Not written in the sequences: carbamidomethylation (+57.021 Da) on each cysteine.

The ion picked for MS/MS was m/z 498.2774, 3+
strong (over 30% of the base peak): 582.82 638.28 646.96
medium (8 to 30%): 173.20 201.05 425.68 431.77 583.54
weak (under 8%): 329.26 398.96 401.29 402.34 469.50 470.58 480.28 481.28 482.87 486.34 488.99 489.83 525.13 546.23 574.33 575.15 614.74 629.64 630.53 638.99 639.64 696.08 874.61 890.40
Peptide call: SLQGEVHLNIPASK
Conf.: confident, 99%
Chemical formula: C65H109N19O21
Explained intensity: 72%
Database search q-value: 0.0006
Protein match: Os08g0374000 protein (Os08g0374000, A3BSK1)
Taxon: Oryza sativa
Observed mass: 1491.810 Da
Order taken from the database: G4-K14
Annotated peaks: {"173.20": "a2", "201.05": "b2", "329.26": "b3", "425.68": "y12-H2O+++", "469.50": "y13+++", "582.82": "y11++", "638.28": "y12-H2O++ or y12-NH3++", "646.96": "y12++"}

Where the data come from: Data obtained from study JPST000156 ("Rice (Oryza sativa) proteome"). Sample: Oryza sativa. Conditions of this sample: material: undifferentiated cultured cells; extract: tryptic digest; fraction: IEF fraction 4. Digestion enzyme: trypsin. The measurements were made on LTQ Orbitrap. Low-resolution MS/MS; allow 0.5 m/z on fragment masses.